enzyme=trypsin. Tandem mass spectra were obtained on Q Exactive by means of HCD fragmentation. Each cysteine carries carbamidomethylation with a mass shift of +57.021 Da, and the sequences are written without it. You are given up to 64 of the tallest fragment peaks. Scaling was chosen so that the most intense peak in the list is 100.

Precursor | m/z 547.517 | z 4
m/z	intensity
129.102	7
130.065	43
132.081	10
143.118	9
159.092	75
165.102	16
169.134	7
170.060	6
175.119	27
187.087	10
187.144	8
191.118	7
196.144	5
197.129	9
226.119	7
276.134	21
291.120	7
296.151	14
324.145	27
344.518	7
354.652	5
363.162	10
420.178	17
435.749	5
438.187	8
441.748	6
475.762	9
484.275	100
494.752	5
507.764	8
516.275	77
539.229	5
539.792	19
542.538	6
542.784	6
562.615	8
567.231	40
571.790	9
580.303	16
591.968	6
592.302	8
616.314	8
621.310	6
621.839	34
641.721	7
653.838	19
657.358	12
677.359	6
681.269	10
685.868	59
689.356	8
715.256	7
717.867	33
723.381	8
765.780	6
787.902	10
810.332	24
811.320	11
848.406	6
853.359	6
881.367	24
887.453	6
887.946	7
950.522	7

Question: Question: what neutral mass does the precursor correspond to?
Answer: M = (m/z − 1.00728) × 4 = 2186.039 Da.

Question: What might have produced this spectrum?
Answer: HWNEWGAFQPQM(+15.99)QSLRR - firm

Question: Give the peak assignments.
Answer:
y1 +R	175.12
y8^2+	516.28
y8^3+	344.52
y9^2+ +Q	580.30
y10^2+ +F	653.84
y11^2+ +A	689.36
y12^2+ +G	717.87
b2 +HW	324.15
b3 +N	438.19
b4 +E	567.23
b6 +WG	810.33
b7 +A	881.37
y8-CH4SO^2+	484.28
y8-NH3^2+	507.76
y9-NH3^2+	571.79
y10-CH4SO^2+	621.84
y11-CH4SO^2+	657.36
y12-CH4SO^2+	685.87
b3-H2O	420.18
a2	296.15
internal-QP	226.12
internal-FQ	276.13
imm. W	159.09